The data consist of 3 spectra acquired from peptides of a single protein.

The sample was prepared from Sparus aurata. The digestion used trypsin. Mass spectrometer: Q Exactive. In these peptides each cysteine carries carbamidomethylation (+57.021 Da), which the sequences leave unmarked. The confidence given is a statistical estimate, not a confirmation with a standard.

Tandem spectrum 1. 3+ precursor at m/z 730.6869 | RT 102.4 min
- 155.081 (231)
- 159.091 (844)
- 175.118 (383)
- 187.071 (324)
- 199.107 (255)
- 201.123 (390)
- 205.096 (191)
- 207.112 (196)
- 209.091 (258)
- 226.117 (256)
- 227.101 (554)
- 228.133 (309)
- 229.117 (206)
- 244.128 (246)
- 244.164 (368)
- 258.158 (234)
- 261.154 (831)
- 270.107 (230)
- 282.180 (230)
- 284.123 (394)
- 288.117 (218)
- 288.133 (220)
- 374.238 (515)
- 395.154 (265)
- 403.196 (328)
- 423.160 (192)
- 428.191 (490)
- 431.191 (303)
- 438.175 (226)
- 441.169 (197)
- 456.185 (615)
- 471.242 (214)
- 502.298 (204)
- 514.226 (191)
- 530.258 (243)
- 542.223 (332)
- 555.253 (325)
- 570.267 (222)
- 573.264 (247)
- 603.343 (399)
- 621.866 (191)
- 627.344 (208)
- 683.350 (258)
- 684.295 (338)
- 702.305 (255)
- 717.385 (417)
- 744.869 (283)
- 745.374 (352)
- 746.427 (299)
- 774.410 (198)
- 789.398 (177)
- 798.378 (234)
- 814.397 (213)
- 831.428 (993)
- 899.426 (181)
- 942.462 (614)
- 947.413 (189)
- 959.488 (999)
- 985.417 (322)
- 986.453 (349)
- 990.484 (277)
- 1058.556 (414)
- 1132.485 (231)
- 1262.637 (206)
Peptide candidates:
1. EGTWVEPEGFVQNNTQLNK (0.99)
Fragment assignments:
mz,ion
261.154,y2+
374.238,y3+
502.298,y4+
603.343,y5+
717.385,y6+
831.428,y7+
959.488,y8+
1058.556,y9+
1262.637,y11+
744.869,y13++
187.071,b2+
288.117,b3+
573.264,b5+
702.305,b6+
985.417,b9+
1132.485,b10+
244.128,y2-NH3+
814.397,y7-NH3+
942.462,y8-NH3+
471.242,y8-H2O++
270.107,b3-H2O+
456.185,b4-H2O+
555.253,b5-H2O+
684.295,b6-H2O+
199.107,internal EP-CO
201.123,internal VE-CO
205.096,internal GF
209.091,internal EP-H2O
227.101,internal EP
228.133,internal VQ
229.117,internal VE
284.123,internal PEG
288.133,internal TW
431.191,internal PEGF
530.258,internal PEGFV
159.091,imm. W
745.374,y13++ isotope

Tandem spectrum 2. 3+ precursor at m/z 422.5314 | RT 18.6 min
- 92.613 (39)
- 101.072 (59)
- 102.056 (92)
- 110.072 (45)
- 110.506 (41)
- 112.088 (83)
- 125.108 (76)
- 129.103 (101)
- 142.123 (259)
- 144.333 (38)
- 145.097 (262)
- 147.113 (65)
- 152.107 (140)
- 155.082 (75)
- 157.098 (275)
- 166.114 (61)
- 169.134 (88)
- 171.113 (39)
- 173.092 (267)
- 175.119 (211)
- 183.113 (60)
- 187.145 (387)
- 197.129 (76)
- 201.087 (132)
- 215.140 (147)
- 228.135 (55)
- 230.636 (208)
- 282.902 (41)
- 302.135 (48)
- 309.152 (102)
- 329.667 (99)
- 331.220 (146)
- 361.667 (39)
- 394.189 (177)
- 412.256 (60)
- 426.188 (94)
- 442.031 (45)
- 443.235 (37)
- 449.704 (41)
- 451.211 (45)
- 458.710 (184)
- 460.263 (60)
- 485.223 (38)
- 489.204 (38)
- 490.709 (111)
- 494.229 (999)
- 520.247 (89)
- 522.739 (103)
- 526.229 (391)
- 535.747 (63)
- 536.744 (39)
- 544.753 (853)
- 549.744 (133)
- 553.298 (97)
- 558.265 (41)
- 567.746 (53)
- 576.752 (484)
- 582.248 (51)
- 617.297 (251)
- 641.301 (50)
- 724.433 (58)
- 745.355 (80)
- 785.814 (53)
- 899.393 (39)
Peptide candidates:
1. LTAEEM(+15.99)DERR (0.99)
Fragment assignments:
mz,ion
175.119,y1+
331.220,y2+
166.114,y2++
460.263,y3+
230.636,y3++
361.667,y5++
426.188,y6++
490.709,y7++
526.229,y8++
576.752,y9++
215.140,b2+
443.235,y3-NH3+
558.265,y4-NH3+
329.667,y5-CH4SO++
394.189,y6-CH4SO++
458.710,y7-CH4SO++
494.229,y8-CH4SO++
544.753,y9-CH4SO++
567.746,y9-H2O++
197.129,b2-H2O+
187.145,a2+
302.135,internal TAE
102.056,imm. E
112.088,imm. R-NH3

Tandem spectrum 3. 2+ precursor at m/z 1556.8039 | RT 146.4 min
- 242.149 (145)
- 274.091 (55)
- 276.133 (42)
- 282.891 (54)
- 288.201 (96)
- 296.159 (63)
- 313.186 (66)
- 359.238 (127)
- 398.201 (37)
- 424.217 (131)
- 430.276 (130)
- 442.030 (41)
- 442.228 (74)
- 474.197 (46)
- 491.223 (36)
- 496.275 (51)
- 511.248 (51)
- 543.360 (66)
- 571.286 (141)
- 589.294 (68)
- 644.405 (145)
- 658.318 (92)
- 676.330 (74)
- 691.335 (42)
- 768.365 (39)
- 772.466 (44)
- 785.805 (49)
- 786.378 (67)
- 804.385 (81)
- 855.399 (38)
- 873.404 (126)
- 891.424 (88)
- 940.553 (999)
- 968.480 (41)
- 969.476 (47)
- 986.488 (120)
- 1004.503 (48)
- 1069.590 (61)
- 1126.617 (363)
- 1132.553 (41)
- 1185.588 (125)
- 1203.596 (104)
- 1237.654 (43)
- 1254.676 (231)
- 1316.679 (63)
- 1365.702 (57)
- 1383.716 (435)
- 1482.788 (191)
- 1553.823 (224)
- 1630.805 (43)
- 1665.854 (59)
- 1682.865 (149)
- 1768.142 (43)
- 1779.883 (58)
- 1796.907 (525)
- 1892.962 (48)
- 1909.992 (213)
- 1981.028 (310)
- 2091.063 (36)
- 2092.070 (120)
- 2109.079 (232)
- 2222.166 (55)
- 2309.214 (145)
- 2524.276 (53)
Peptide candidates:
1. EALQFSQSIQAINEAVEQGEPAQTLAALR (0.99)
Fragment assignments:
mz,ion
288.201,y2+
359.238,y3+
430.276,y4+
543.360,y5+
644.405,y6+
772.466,y7+
940.553,y9+
1069.590,y10+
1126.617,y11+
1254.676,y12+
1383.716,y13+
1482.788,y14+
1553.823,y15+
1682.865,y16+
1796.907,y17+
1909.992,y18+
1981.028,y19+
2109.079,y20+
2222.166,y21+
2309.214,y22+
2524.276,y24+
442.228,b4+
589.294,b5+
676.330,b6+
804.385,b7+
891.424,b8+
1004.503,b9+
1132.553,b10+
1203.596,b11+
1316.679,b12+
1630.805,b15+
1237.654,y12-NH3+
1365.702,y13-H2O+
1779.883,y17-NH3+
1892.962,y18-NH3+
2091.063,y20-H2O+
2092.070,y20-NH3+
296.159,b3-H2O+
424.217,b4-H2O+
571.286,b5-H2O+
658.318,b6-H2O+
786.378,b7-H2O+
873.404,b8-H2O+
986.488,b9-H2O+
1185.588,b11-H2O+
242.149,internal LQ
276.133,internal QF
313.186,internal ALQ
398.201,internal PAQT
491.223,internal QFSQ

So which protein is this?
IQ motif containing GTPase activating protein 1 (IQGAP1, A0A671W2W0).